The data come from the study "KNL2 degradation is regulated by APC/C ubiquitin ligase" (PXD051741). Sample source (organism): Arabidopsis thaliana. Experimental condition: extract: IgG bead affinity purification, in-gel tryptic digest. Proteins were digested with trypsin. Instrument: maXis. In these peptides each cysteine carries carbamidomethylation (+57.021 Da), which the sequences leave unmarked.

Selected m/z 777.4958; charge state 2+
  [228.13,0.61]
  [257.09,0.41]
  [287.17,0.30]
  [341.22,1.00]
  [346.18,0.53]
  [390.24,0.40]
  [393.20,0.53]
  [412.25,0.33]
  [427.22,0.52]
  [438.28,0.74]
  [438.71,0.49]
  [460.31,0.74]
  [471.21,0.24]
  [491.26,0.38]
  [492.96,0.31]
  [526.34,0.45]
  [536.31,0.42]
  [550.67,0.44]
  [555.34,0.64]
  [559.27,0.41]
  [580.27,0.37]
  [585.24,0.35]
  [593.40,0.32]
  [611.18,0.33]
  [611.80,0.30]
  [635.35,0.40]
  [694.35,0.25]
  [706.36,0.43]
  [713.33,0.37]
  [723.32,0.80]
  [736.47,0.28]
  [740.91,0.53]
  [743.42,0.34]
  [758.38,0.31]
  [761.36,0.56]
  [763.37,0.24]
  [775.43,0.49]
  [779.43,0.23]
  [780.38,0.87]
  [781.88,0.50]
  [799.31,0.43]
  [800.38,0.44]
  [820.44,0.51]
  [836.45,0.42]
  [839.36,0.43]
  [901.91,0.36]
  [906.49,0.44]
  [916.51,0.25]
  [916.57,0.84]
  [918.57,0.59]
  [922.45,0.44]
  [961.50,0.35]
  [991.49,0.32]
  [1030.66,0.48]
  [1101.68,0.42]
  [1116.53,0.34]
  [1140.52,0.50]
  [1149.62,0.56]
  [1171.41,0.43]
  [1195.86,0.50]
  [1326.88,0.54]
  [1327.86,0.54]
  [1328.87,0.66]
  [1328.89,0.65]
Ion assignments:
y4 460.31
y8 916.57
b2 +VQ 228.13
b3 +L 341.22
Likeliest peptide: VQLLALTLLETLVK
Confidence: 90%
Modified residues: none; Theoretical neutral mass: 1552.9804 Da; Error: -2.1 ppm; Matched intensity: 11%; Observed mass: 1552.977 Da; Order taken from the database: V1-Q2, L4-L6, T7-E10, T11-K14